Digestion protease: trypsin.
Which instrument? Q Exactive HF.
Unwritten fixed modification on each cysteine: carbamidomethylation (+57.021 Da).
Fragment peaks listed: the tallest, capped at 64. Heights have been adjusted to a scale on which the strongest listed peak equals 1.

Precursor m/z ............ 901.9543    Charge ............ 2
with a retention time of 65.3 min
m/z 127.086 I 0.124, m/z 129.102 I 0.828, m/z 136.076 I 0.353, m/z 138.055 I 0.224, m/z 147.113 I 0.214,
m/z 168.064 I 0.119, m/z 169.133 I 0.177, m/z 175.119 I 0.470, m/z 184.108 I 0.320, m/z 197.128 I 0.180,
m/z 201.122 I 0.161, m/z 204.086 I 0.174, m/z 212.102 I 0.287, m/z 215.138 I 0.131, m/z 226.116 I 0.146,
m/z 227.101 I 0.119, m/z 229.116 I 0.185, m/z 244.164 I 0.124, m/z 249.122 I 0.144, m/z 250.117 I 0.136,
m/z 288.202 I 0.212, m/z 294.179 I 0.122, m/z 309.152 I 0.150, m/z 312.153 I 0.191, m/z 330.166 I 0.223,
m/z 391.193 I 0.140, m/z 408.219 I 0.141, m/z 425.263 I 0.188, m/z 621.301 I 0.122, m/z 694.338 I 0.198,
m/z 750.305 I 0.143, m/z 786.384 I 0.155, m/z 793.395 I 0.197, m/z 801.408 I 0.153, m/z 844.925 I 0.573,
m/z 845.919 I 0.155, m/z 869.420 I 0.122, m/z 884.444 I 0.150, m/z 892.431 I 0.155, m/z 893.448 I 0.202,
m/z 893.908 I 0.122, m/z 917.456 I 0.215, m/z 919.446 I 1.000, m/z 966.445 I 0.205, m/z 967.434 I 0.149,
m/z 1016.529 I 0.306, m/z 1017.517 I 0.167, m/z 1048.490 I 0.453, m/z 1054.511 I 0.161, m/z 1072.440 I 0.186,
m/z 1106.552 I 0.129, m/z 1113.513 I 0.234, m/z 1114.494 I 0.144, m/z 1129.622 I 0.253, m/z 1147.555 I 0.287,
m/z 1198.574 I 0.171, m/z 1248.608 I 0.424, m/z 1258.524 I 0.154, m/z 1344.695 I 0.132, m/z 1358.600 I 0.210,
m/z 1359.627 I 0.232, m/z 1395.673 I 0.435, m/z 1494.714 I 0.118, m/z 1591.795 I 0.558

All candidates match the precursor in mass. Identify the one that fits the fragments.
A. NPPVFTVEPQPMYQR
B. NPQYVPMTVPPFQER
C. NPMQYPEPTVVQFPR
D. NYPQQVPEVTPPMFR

The answer is NPPVFTVEPQPMYQR, option A. b and y ions matched to peaks: 13 for A, 4 for B, 4 for C and 2 for D.

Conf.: good, 90%
Peak annotations: 175.119 [y1 +R], 694.338 [y5], 919.446 [y7 +PQ], 1048.490 [y8 +E], 1147.555 [y9 +V], 1248.608 [y10 +T], 1395.673 [y11 +F], 1591.795 [y13 +PV], 844.925 [y14++ +P], 212.102 [b2 +NP], 309.152 [b3 +P], 408.219 [b4 +V], 884.444 [b8], 391.193 [b4-NH3], 184.108 [a2], 893.448 [prec-NH3++], 169.133 [internal-PV-CO], 197.128 [internal-PV], 201.122 [internal-TV], 226.116 [internal-PQ], 227.101 [internal-EP], 229.116 [internal-VE], 249.122 [internal-FT], 294.179 [internal-PPV], 312.153 [internal-TVE-H2O], 330.166 [internal-TVE], 136.076 [imm. Y]